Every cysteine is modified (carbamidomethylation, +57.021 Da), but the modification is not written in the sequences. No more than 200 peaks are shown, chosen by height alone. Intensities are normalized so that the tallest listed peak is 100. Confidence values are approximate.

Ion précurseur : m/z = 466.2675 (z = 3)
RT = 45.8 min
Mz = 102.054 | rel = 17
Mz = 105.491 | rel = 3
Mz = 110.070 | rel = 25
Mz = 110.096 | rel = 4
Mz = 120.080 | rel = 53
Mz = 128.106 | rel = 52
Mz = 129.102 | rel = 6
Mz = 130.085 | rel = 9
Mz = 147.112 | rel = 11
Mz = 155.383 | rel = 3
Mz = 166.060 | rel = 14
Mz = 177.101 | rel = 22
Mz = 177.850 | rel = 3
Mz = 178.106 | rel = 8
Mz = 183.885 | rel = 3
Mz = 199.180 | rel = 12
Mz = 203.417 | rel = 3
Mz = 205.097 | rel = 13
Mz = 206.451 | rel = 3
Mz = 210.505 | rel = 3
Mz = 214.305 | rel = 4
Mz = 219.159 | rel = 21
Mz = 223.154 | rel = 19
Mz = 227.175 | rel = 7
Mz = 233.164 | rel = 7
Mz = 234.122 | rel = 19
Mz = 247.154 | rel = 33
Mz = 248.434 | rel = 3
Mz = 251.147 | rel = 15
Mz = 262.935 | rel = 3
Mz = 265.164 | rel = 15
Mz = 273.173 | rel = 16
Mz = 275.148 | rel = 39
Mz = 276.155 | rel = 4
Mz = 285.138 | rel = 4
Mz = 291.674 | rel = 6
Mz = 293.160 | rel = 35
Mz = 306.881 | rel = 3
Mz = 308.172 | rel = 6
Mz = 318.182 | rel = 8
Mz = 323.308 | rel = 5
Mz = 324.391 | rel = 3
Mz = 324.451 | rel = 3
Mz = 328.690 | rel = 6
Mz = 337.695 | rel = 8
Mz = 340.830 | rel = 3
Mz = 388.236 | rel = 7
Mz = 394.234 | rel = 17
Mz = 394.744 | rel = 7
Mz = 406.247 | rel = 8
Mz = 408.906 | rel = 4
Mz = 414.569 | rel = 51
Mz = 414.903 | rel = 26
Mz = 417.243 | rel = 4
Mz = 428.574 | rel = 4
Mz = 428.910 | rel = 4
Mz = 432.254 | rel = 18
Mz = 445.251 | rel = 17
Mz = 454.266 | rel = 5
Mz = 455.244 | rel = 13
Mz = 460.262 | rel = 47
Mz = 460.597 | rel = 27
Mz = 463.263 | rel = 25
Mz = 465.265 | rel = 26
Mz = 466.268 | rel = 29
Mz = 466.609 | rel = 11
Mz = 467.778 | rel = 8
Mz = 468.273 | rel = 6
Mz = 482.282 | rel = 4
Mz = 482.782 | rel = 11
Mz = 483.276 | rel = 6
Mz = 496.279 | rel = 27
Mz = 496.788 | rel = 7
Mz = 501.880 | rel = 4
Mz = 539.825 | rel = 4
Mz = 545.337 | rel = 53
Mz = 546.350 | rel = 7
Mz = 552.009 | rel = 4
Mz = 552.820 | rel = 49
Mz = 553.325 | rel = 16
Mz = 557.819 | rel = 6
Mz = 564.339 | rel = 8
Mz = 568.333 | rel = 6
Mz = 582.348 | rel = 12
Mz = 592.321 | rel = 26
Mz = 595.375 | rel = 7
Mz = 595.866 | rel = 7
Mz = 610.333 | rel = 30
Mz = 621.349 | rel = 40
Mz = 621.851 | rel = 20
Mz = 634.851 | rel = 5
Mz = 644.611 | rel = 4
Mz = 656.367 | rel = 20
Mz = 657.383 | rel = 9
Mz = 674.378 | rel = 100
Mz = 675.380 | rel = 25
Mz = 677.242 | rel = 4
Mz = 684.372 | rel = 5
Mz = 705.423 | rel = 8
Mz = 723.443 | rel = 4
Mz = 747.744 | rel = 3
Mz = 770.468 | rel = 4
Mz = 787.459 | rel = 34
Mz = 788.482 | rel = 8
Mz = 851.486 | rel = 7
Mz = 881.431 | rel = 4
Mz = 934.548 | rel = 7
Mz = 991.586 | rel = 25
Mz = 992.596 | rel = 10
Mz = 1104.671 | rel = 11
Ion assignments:
147.112	y1 +K
276.155	y2 +E
432.254	y3 +R
545.337	y4 +I
273.173	y4 2+
674.378	y5 +E
337.695	y5 2+
787.459	y6 +I
394.234	y6 2+
496.279	y8 2+ +GF
552.820	y9 2+ +L
621.349	y10 2+ +H
414.569	y10 3+
293.160	b2 +[Acetyl]-LH
406.247	b3 +L
463.263	b4 +G
610.333	b5 +F
483.276	b8 2+ +IEI
129.102	y1-H2O
130.085	y1-NH3
656.367	y5-H2O
328.690	y5-H2O 2+
275.148	b2-H2O
388.236	b3-H2O
445.251	b4-H2O
592.321	b5-H2O
128.106	a1
265.164	a2
460.262	precursor-H2O 3+
466.268	precursor 3+
177.101	internal GF-CO
205.097	internal GF
223.154	internal HL-CO
251.147	internal HL
308.172	internal HLG
318.182	internal LGF
102.054	imm. E
110.070	imm. H
120.080	imm. F
414.903	y10 3+ M+1
460.597	precursor-H2O 3+ M+1
553.325	y9 2+ M+1
621.851	y10 2+ M+1
675.380	y5 M+1
Peptide call: [Acetyl]-LHLGFIEIREK [99%]
Elemental formula: C65H105N17O17
Calculated monoisotopic mass: 1395.7874 Da
Backbone bonds with an ion: 10 of 10
Residues the ladder does not order: none

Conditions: The analysed material came from Homo sapiens. Peptides were generated by digestion with trypsin. Which fragmentation method? HCD.